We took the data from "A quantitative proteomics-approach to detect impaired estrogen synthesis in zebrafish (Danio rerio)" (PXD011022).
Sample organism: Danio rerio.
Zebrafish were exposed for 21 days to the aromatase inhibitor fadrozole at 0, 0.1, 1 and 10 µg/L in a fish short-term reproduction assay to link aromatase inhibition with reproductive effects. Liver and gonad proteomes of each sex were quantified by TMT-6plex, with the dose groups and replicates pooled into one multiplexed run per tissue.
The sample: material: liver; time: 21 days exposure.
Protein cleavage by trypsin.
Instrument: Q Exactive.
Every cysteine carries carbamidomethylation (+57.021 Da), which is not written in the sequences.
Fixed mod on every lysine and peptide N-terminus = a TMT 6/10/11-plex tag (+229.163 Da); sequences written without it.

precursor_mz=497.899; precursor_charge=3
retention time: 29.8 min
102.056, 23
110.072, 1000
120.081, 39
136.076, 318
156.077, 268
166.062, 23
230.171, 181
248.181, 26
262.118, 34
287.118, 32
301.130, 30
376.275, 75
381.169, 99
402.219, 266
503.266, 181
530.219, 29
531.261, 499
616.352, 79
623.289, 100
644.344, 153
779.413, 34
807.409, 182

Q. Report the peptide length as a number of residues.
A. 10 residues.

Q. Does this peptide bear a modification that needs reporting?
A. No reportable modification.

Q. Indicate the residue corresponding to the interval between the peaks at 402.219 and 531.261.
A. With a residue mass of 129.043, glutamate (E) matches the gap of 129.042.

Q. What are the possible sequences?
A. {"GDEIYHFNMH": 0.99}

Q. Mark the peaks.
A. 102.056 imm E, 110.072 imm H, 120.081 imm F, 136.076 imm Y, 156.077 y1, 230.171 whole tag, 262.118 int(FN), 287.118 y2, 301.130 int(YH), 402.219 b2, 503.266 a3, 530.219 y4-H2O, 531.261 b3, 616.352 a4, 644.344 b4, 779.413 a5, 807.409 b5

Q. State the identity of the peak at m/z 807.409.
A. Ion: b5. m/z: 807.409. Corresponds to the first 5 residues (GDEIY), charge 1+.

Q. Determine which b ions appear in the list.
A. b2, b3, b4 and b5.

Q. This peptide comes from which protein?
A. Hemopexin (hpx, Q6PHG2), residues 176 to 185.

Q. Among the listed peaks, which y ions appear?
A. y1 and y2.